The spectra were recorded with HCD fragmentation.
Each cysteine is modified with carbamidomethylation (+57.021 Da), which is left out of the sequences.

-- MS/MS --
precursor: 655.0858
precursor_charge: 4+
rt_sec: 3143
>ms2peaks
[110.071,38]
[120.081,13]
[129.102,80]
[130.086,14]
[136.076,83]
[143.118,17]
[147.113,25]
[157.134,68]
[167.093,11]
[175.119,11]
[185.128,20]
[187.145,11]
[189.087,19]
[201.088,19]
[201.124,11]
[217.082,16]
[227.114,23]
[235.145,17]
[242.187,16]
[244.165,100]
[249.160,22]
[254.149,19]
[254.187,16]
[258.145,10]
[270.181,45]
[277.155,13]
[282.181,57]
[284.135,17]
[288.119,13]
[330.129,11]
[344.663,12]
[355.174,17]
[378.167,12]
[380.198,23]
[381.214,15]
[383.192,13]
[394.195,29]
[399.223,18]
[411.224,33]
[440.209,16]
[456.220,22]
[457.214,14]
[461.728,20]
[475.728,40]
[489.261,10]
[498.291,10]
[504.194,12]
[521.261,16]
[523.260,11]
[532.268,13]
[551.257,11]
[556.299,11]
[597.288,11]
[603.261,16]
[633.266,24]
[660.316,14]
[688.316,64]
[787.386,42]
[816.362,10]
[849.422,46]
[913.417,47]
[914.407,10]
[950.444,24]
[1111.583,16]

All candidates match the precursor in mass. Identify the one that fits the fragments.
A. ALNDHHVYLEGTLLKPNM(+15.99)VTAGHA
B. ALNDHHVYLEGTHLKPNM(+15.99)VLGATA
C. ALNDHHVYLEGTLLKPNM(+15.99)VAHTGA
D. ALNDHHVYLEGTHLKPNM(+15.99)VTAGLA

ALNDHHVYLEGTLLKPNM(+15.99)VTAGHA, option A. Compare the matched b and y ions: 18 for A, 10 for B, 15 for C and 10 for D.

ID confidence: firm
Explained peaks: 136.076 = immonium Y; 157.134 = a2; 688.316 = b6; 913.417 = y9; 849.422 = y23^3+; 787.386 = b7; 475.728 = b8^2+; 110.071 = immonium H; 394.195 = b7^2+; 950.444 = b8; 227.114 = y2; 456.220 = y5; 249.160 = internal YL-28; 185.128 = b2; 355.174 = y4; 284.135 = y3; 242.187 = internal LK; 521.261 = y10^2+; 457.214 = y9^2+; 277.155 = internal YL; 288.119 = internal EGT; 532.268 = b9^2+; 504.194 = internal NDHH; 344.663 = b6^2+; 201.124 = internal VT; 523.260 = b9-18^2+; 551.257 = b5; 816.362 = y8; 489.261 = y10-64^2+